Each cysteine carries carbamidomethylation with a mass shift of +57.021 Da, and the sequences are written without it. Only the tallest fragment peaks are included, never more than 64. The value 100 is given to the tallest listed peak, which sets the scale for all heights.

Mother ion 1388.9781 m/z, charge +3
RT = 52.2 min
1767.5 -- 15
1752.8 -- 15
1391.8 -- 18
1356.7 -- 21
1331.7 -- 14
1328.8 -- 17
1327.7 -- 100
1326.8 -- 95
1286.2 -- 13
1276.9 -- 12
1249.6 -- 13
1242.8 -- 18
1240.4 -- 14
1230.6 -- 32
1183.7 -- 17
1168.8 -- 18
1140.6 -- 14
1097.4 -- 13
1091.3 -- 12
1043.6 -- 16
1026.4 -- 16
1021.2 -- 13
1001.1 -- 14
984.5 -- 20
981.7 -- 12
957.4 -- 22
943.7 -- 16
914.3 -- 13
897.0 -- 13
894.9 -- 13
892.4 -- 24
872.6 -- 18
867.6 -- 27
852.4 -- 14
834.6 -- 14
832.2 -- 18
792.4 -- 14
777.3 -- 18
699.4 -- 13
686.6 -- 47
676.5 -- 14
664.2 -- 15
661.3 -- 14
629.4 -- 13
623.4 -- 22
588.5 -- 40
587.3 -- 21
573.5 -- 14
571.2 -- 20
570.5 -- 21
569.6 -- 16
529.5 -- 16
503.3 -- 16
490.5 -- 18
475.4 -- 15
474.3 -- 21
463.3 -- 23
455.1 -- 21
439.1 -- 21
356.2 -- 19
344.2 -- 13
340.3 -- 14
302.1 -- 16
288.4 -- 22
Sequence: AATSGQAFPQCVFDHWEM[+15.9949]MSSDPLEPGTQASVLVADIR
ID confidence: long shot
Other contenders: AATSGQAFPQCVFDHWEMM[+15.9949]SSDPLEPGTQASVLVADIR (long shot)
The fragments leave the site open.
Ion assignments, taking the likeliest candidate:
* 288.4 = y2
* 474.3 = y4
* 573.5 = y5
* 587.3 = b7
* 686.6 = y6
* 872.6 = y8
* 943.7 = y9
* 1043.6 = y20++
* 1140.6 = b20-H2O++
* 1326.8 = y13
* 1391.8 = y25-H2O++

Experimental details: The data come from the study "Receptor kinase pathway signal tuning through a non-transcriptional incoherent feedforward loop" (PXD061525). Source organism: Arabidopsis thaliana. Anti-GFP immunoprecipitation of MAKR5-GFP, SDS-PAGE, in-gel trypsin digestion (5 lane slices for shotgun, or MAKR5 band for phospho analysis); nano-LC C18 on an Orbitrap Fusion, DDA top speed, HCD, ion-trap MS2. The sample: treatment: CLE45 peptide; material: roots; dose: 20 nM; time: 3 h treatment; extract: anti-GFP immunoprecipitate, gel lane 15-250 kDa. Proteins were proteolysed with trypsin. Data acquired on Orbitrap Fusion. MS2 resolution: low (0.5 m/z tolerance).